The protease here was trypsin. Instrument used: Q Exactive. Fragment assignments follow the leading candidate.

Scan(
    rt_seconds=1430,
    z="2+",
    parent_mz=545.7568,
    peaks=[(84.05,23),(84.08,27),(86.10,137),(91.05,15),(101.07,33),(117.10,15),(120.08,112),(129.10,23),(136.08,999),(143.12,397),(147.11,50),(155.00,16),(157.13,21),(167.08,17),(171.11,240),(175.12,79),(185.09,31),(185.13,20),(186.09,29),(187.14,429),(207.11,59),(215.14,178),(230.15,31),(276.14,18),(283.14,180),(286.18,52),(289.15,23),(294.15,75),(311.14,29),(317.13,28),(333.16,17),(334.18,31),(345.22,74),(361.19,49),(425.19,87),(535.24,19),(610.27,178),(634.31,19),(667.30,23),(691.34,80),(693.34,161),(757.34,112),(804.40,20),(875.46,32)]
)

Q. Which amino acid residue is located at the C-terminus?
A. K = lysine.

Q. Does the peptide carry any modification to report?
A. Yes, it bears oxidation on M8.

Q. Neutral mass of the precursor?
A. 1089.499 Da, calculated as (m/z − 1.00728) × 2.

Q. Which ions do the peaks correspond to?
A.
  84.05 immonium Q-NH3
  84.08 immonium K-NH3
  101.07 immonium Q
  120.08 immonium F
  129.10 y1-H2O
  136.08 immonium Y
  143.12 a2
  147.11 y1
  171.11 b2
  186.09 int. GQ
  230.15 y2-CH4SO
  276.14 y2-H2O
  283.14 int. YF-CO
  294.15 y2
  311.14 int. YF
  317.13 int. GQM
  333.16 int. FGQ
  334.18 b3
  361.19 y3-CH4SO
  425.19 y3
  535.24 y4-H2O
  610.27 y5
  693.34 y6-CH4SO
  757.34 y6

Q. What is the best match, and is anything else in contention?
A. VAYFGQMM[Oxidation]K
Reliability: 98%
Also possible: none

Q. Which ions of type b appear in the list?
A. b2 and b3.

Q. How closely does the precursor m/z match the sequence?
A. Taking 545.7566 as the calculated m/z, the error equals +0.3 ppm.

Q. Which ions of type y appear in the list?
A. y1, y2, y3, y5 and y6.